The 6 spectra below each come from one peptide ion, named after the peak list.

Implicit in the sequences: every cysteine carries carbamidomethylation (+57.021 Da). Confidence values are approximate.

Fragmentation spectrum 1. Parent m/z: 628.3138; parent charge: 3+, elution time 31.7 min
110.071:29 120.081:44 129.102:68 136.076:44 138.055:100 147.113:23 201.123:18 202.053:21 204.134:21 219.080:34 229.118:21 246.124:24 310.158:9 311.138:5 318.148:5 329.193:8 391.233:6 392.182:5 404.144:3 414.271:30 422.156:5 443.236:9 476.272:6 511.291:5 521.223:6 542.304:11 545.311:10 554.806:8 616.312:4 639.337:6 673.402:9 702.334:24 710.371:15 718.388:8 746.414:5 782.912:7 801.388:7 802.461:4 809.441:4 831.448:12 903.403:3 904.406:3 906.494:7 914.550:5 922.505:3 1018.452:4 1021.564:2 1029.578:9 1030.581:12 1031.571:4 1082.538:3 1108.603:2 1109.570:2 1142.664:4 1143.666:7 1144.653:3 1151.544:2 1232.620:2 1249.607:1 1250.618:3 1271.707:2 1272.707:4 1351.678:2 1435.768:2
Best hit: YFVKDVLGCVCVNPGR, 0.99
PTMs: only the fixed ones
Chemical formula: C83H131N23O23S2
Calculated mass: 1881.9230 Da
Explained intensity: 21%
Protein: DNA polymerase alpha subunit B (POLA2, Q14181)
Residues: 546-561
Fragment matches:
- 120.081: immonium F
- 136.076: immonium Y
- 311.138: b2
- 329.193: y3
- 443.236: y4
- 542.304: y5
- 702.334: y6
- 801.388: y7
- 922.505: b8
- 1018.452: y9
- 1082.538: b9

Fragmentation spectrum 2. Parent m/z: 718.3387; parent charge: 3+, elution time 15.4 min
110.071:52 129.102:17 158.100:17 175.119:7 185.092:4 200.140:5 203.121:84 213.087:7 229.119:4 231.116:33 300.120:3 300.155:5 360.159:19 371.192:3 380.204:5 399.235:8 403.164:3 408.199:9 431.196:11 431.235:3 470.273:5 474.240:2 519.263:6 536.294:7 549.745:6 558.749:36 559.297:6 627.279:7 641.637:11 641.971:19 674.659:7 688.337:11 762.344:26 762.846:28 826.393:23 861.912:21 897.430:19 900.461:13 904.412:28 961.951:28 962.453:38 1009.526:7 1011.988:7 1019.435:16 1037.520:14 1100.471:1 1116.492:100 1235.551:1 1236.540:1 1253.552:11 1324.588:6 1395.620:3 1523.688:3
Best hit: MVEAAKGAAAHPDSEEQQQR, 0.99
PTMs: none
Chemical formula: C87H141N29O33S
Calculated mass: 2151.9967 Da
Explained intensity: 90%
Protein: Talin-1 (TLN1, Q9Y490)
Residues: 870-889
Fragment matches:
- 110.071: immonium H
- 175.119: y1
- 185.092: int PD-CO
- 200.140: int AK
- 203.121: a2
- 213.087: int PD
- 229.119: int VE
- 231.116: b2
- 300.120: int PDS
- 300.155: int VEA
- 360.159: b3
- 371.192: int VEAA
- 431.196: b4
- 431.235: y3
- 519.263: b11^2+
- 549.745: y9-H2O^2+
- 558.749: y9^2+
- 559.297: y4
- 627.279: y10^2+
- 641.637: y18^3+
- 641.971: y18^3+ isotope
- 674.659: y19^3+
- 688.337: y5
- 762.344: y14^2+
- 762.846: y14^2+ isotope
- 826.393: y15^2+
- 861.912: y16^2+
- 897.430: y17^2+
- 900.461: b10
- 904.412: y7
- 961.951: y18^2+
- 962.453: y18^2+ isotope
- 1009.526: a11
- 1019.435: y8
- 1037.520: b11
- 1116.492: y9
- 1235.551: y10-H2O
- 1253.552: y10
- 1324.588: y11
- 1395.620: y12
- 1523.688: y14

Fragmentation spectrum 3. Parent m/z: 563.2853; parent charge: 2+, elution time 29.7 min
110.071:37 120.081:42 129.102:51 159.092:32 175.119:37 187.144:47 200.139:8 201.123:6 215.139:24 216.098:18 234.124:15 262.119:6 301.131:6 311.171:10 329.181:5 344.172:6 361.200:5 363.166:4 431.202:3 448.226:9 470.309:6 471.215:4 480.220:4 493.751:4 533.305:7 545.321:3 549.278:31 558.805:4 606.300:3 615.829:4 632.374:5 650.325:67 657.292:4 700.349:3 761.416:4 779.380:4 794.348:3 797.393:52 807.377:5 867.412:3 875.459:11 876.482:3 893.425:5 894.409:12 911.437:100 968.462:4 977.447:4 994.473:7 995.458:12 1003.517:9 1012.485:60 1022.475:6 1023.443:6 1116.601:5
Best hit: ITNFTTSWR, 0.99
PTMs: none
Chemical formula: C51H76N14O15
Calculated mass: 1124.5615 Da
Explained intensity: 74%
Fragment matches:
- 120.081: immonium F
- 159.092: immonium W
- 175.119: y1
- 187.144: a2
- 215.139: b2
- 216.098: int TN
- 234.124: int NF-CO
- 262.119: int NF
- 311.171: b3-H2O
- 329.181: b3
- 344.172: y2-NH3
- 361.200: y2
- 363.166: int TNF
- 431.202: y3-NH3
- 448.226: y3
- 549.278: y4
- 650.325: y5
- 779.380: y6-H2O
- 797.393: y6
- 893.425: y7-H2O
- 894.409: y7-NH3
- 911.437: y7
- 994.473: y8-H2O
- 995.458: y8-NH3
- 1012.485: y8

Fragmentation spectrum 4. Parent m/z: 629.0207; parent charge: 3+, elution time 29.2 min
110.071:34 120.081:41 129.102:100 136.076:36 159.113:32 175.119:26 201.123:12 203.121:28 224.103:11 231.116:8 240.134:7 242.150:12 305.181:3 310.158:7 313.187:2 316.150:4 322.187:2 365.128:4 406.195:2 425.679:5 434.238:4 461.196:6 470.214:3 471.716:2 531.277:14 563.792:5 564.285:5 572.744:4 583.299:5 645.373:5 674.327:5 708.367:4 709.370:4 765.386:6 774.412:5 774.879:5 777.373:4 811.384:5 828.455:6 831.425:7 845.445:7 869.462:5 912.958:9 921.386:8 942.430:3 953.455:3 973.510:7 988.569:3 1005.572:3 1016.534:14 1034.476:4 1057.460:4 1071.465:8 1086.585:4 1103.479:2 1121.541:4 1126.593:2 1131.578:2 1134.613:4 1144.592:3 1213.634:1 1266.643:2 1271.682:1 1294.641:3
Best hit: TKAQLEKLQAEISQAAR, 0.90
PTMs: none
Chemical formula: C80H141N25O27
Calculated mass: 1884.0429 Da
Explained intensity: 10%
Protein: U4/U6 small nuclear ribonucleoprotein Prp3 (PRPF3, O43395)
Residues: 344-360
Fragment matches:
- 175.119: y1
- 645.373: y6
- 774.412: y7
- 828.455: y15^2+
- 845.445: y8
- 973.510: y9
- 1086.585: y10

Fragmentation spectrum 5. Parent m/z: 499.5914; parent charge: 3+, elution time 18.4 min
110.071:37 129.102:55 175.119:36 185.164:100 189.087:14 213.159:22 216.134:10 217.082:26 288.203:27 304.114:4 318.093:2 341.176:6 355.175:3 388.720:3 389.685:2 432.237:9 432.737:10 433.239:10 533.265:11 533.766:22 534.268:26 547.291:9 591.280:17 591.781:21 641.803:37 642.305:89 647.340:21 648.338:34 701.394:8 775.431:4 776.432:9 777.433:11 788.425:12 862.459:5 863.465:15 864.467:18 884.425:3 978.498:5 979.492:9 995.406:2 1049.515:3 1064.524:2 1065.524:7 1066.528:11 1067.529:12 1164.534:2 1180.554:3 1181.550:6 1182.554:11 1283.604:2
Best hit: GAGGQHVNKTDSAVR, 0.90
PTMs: none
Chemical formula: C60H101N23O22
Calculated mass: 1495.7492 Da
Explained intensity: 20%
Protein: Peptide chain release factor 1, mitochondrial (MTRF1, O75570)
Residues: 309-323
Fragment matches:
- 110.071: immonium H
- 175.119: y1
- 388.720: y7^2+
- 533.265: b11^2+
- 547.291: y5
- 647.340: y12-H2O^2+
- 648.338: y6
- 776.432: y7
- 1065.524: b11

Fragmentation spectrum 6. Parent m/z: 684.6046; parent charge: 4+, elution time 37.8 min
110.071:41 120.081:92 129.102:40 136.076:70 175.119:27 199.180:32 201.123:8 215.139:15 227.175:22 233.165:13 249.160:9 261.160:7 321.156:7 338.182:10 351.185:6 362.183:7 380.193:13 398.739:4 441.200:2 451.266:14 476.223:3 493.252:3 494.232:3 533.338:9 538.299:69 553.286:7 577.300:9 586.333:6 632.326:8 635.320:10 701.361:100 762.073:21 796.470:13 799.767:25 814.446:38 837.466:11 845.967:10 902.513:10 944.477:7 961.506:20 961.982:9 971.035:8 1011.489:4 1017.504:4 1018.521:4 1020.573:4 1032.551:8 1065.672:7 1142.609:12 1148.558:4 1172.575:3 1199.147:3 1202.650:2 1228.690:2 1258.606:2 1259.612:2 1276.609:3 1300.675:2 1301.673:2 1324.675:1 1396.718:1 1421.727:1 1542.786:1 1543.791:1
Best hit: ELHNQLFEHQKEGIAFLYSLYR, 0.99
PTMs: none
Chemical formula: C127H187N33O35
Calculated mass: 2734.3867 Da
Explained intensity: 65%
Protein: DNA excision repair protein ERCC-6-like (ERCC6L, Q2NKX8)
Residues: 91-112
Fragment matches:
- 110.071: immonium H
- 120.081: immonium F
- 136.076: immonium Y
- 175.119: y1
- 201.123: int SL
- 215.139: a2
- 233.165: int LF-CO
- 261.160: int LF
- 321.156: y2-NH3
- 338.182: y2
- 351.185: y5^2+
- 362.183: b3-H2O
- 380.193: b3
- 451.266: y3
- 476.223: b4-H2O
- 493.252: int LHNQ
- 494.232: b4
- 538.299: y4
- 701.361: y5
- 814.446: y6
- 961.506: y7
- 1011.489: b8
- 1032.551: y8
- 1148.558: b9
- 1202.650: y10
- 1258.606: b10-H2O
- 1259.612: b10-H2O isotope
- 1276.609: b10

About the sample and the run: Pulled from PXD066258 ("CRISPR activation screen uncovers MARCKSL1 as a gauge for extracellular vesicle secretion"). The sample was obtained from Homo sapiens. TurboID streptavidin pull-down gel bands; reduction, alkylation, in-gel trypsin digestion. Digestion of the proteins employed trypsin. Precursor fragmentation: HCD.